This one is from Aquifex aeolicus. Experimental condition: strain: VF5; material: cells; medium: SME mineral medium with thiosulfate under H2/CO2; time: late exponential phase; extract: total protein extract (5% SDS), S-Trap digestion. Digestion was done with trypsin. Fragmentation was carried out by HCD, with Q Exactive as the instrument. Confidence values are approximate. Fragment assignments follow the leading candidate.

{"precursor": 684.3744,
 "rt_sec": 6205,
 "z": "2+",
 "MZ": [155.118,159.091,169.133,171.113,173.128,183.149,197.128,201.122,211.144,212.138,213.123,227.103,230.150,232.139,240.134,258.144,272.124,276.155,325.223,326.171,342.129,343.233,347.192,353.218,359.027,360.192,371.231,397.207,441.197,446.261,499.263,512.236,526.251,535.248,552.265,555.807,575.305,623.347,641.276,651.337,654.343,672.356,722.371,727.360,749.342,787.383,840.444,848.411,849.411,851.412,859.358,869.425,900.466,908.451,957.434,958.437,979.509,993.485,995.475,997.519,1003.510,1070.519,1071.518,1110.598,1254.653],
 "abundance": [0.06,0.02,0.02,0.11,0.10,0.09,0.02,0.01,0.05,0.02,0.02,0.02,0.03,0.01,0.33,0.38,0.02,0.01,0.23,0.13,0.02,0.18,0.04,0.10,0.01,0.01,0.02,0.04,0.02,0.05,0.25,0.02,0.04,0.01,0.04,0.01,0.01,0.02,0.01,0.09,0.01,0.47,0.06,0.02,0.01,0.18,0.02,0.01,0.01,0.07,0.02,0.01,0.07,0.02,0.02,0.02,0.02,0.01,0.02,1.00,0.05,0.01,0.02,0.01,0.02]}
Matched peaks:
276.155	y2
347.192	y3
446.261	y4
575.305	y5
672.356	y6
787.383	y7
900.466	y8
997.519	y9
499.263	y9^2+
1110.598	y10
555.807	y10^2+
1254.653	y12
171.113	b2
258.144	b3
371.231	b4
654.343	y6-H2O
979.509	y9-H2O
240.134	b3-H2O
353.218	b4-H2O
230.150	a3
343.233	a4
173.128	internal-SI-CO
183.149	internal-IP-CO
201.122	internal-SI
211.144	internal-IP
227.103	internal-PE
326.171	internal-PID
342.129	internal-DPE
397.207	internal-PEVA
441.197	internal-DPEV
526.251	internal-PEVAE
552.265	internal-PIDPE
651.337	internal-PIDPEV
Candidates:
  LGSIPIDPEVAEK (high, 99%)
Precursor error: -0.1 ppm
Matched intensity: 81%
Protein match: Iron-sulfur cluster carrier protein (mrp, O66946)
Organism: Aquifex aeolicus
Neutral mass: 1366.734 Da
Cleavage: one end was not made by the enzyme